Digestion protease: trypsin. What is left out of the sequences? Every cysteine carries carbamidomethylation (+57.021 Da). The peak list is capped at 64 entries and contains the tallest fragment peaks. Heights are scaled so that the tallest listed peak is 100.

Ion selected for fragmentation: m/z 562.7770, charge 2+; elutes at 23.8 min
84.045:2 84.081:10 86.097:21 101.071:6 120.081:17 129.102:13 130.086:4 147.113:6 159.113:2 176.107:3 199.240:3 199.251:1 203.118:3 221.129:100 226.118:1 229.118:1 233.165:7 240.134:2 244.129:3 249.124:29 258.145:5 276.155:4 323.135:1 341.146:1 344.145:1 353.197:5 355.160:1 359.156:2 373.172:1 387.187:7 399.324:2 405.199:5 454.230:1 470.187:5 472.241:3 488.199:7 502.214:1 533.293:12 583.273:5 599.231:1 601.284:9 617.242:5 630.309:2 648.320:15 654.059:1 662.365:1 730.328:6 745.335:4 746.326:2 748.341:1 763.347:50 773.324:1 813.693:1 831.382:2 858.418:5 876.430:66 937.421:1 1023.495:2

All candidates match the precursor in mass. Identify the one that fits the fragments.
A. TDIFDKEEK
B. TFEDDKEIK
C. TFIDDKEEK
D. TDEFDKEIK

TFIDDKEEK, candidate C. The b and y ion matches total 6 for A, 4 for B, 9 for C and 2 for D.

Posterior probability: 0.99
Assignments:
84.045,imm. E-H2O
84.081,imm. K-NH3
86.097,imm. L/I
120.081,imm. F
129.102,y1-H2O
130.086,y1-NH3
147.113,y1
221.129,a2
229.118,internal ID
244.129,internal DK
249.124,b2
258.145,y2-H2O
276.155,y2
344.145,internal IDD
359.156,internal DDK
373.172,y6-H2O++
387.187,y3-H2O
405.199,y3
472.241,internal IDDK
488.199,internal DDKE
502.214,internal DKEE
533.293,y4
630.309,y5-H2O
648.320,y5
745.335,y6-H2O
746.326,y6-NH3
763.347,y6
831.382,b7-H2O
858.418,y7-H2O
876.430,y7
1023.495,y8